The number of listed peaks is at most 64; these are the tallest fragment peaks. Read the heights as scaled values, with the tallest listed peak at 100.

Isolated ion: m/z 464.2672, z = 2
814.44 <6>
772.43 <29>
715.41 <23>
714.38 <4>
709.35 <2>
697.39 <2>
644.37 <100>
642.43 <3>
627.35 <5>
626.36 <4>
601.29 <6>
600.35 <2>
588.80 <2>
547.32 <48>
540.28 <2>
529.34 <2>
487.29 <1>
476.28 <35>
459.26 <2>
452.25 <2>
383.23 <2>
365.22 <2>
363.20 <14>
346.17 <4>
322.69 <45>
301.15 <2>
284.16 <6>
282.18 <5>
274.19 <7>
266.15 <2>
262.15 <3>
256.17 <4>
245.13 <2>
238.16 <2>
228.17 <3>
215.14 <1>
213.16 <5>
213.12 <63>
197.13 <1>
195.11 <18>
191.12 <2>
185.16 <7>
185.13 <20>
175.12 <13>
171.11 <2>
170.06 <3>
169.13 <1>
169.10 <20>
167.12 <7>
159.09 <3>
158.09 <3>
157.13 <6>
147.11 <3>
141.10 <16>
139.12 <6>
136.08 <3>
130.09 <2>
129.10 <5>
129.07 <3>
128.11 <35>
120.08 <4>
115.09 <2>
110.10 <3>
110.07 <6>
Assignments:
175.12	y_1 +R
262.15	y_2 +S
363.20	y_3 +T
476.28	y_4 +L
547.32	y_5 +A
644.37	y_6 +P
322.69	y_6²⁺
715.41	y_7 +A
772.43	y_8 +G
213.12	b_2 +[Acetyl]-LG
284.16	b_3 +A
452.25	b_5 +PA
158.09	y_1-NH3
245.13	y_2-NH3
346.17	y_3-NH3
459.26	y_4-NH3
626.36	y_6-H2O
627.35	y_6-NH3
195.11	b_2-H2O
266.15	b_3-H2O
128.11	a_1
185.13	a_2
256.17	a_3
129.07	int(GA)
141.10	int(AP-CO)
169.10	int(AP)
197.13	int(LT-H2O)
215.14	int(LT)
282.18	int(PAL)
383.23	int(PALT)
Peptide call: [Acetyl]-LGAPALTSR (85%)
Explained intensity: 82%
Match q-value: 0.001
Protein match: Serine hydroxymethyltransferase, mitochondrial (SHMT2, P34897)
Protein positions: 426-434
Protein's organism: Homo sapiens
Neutral mass: 926.520 Da

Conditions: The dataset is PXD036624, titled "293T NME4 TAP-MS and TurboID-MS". Sample organism: Homo sapiens. The sample: strain: HEK293T; material: cells; treatment: bait: NME4. Proteolysis was carried out with trypsin. MS instrument: Q Exactive HF | fragmentation: HCD.